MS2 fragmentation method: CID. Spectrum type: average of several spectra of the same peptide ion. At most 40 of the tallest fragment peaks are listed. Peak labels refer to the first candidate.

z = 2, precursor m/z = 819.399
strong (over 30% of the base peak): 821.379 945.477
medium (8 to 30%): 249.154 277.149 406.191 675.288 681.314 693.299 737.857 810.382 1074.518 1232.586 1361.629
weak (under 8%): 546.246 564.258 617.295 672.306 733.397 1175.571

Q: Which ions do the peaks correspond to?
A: y6 at 733.397, y8 +PD at 945.477, y9 +E at 1074.518, y10 +T at 1175.571, y11 +G at 1232.586, y12 +E at 1361.629, y12^2 at 681.314, y13^2 +L at 737.857, b2 +YL at 277.149, b3 +E at 406.191, b5 +GT at 564.258, b6 +E at 693.299, y12-H2O^2 at 672.306, b5-H2O at 546.246, b6-H2O at 675.288, a2 at 249.154, prec-H2O^2 at 810.382

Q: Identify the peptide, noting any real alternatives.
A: YLEGTEPDEETVKK
Conf.: 0.99
Also possible: none in contention